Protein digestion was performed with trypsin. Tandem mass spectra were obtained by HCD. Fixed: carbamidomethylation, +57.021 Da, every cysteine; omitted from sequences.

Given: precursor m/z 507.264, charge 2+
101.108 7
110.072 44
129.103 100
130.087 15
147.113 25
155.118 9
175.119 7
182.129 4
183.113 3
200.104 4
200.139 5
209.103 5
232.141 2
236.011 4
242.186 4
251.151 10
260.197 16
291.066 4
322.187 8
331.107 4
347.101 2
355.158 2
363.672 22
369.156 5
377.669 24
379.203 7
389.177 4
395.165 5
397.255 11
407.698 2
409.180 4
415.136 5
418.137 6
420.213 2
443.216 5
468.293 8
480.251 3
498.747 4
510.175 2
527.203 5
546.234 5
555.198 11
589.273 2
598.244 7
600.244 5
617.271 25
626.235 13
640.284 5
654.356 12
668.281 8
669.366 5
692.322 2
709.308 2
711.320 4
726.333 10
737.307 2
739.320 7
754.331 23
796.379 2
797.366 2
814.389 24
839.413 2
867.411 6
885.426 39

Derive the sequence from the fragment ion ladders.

Given a precursor m/z of 507.264 and a charge of 2+, the neutral mass equals 1012.513 Da.

y ions read from the C-terminal end; the starting point is water plus a proton (19.018):
y1 147.113: +128.095 = K
y2 260.197: +113.084 = L/I
y3 397.255: +137.058 = H
y4 468.293: +71.038 = A
y? 654.356: +186.063 = a gap, perhaps W, or A + D, or E + G
y? 814.389: +160.033 = C(+57.02)
y? 885.426: +71.037 = A
Step from the final y ion to the whole peptide (MH+): 128.09 = K

Beginning at a proton (1.007), read the b ions from the N-terminus:
b2 200.139: +199.132 = a gap, perhaps A + K
b? 546.234: +346.095 = a gap, perhaps C(+57.02) + W
b? 617.271: +71.037 = A
b? 754.331: +137.060 = H
b? 867.411: +113.080 = L/I
Delta mass, final b ion to full peptide (MH+ minus water): 128.10 = K

From these steps alone: KAC[186.063 Da]AHLK. L stands for leucine or isoleucine, which have the same mass.

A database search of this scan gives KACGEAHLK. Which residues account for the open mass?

GE weighs 186.064, for the gap of 186.063.
The whole peptide comes to 1012.512 Da, against 1012.513 measured.

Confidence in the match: very high, 99%
Fragment assignments:
147.11,y1
260.20,y2
397.26,y3
468.29,y4
654.36,y6
814.39,y7
407.70,y7++
885.43,y8
443.22,y8++
200.14,b2
546.23,b5
617.27,b6
754.33,b7
377.67,b7++
867.41,b8
129.10,y1-H2O
130.09,y1-NH3
242.19,y2-H2O
796.38,y7-H2O
797.37,y7-NH3
182.13,b2-H2O
183.11,b2-NH3
600.24,b6-NH3
737.31,b7-NH3
369.16,b7-NH3++
101.11,a1
589.27,a6
726.33,a7
498.75,precursor-NH3++
209.10,int AH
251.15,int HL
322.19,int AHL
347.10,int CGE
395.17,int GEAH
418.14,int ACGE
110.07,imm H